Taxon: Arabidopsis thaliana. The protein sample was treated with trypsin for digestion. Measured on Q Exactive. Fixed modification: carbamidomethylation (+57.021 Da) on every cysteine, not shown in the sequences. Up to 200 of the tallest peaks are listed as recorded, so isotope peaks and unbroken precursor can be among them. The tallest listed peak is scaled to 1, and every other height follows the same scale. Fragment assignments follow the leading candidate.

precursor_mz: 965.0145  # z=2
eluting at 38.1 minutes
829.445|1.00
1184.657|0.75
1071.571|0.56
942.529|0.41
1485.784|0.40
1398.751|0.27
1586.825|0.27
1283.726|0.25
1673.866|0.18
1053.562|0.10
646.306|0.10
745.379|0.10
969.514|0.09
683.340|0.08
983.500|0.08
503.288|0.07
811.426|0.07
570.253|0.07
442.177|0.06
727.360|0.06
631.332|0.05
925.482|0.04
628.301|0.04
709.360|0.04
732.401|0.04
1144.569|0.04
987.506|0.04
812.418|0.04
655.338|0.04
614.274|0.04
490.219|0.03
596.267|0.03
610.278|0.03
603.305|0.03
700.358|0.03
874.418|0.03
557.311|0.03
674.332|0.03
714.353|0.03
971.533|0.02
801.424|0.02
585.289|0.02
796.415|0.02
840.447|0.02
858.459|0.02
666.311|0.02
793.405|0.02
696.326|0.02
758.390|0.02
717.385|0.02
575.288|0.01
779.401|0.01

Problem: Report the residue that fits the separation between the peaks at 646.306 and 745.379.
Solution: The match is valine (V): gap 99.073, residue mass 99.068.

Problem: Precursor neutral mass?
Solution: 1928.014 Da, i.e. (m/z − 1.00728) × 2.

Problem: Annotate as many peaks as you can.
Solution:
- 503.288: y4
- 829.445: y7 +PTQ
- 942.529: y8 +L
- 1071.571: y9 +E
- 1184.657: y10 +I
- 1283.726: y11 +V
- 1398.751: y12 +D
- 1485.784: y13 +S
- 1586.825: y14 +T
- 1673.866: y15 +S
- 646.306: b7
- 745.379: b8 +V
- 858.459: b9 +I
- 987.506: b10 +E
- 812.418: y7-NH3
- 1053.562: y9-H2O
- 628.301: b7-H2O
- 727.360: b8-H2O
- 840.447: b9-H2O
- 717.385: a8
- 570.253: internal PTQDQ
- 683.340: internal PTQDQL

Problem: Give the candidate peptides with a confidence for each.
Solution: AALSTSDVIELPTQDQLK
How sure: 99%
Alternative assignments: -

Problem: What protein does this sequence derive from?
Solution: Protein HHL1, chloroplastic (HHL1, Q8LDL0), residues 173 to 190 (shared; other genes: 2).

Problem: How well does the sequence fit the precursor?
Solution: Using the theoretical m/z of 965.0124, one obtains an error of +2.2 ppm.

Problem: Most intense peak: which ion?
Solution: Peak m/z 829.445 -> y7: the last 7 residues (PTQDQLK), charge 1+.

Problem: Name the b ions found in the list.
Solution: b7, b8, b9 and b10.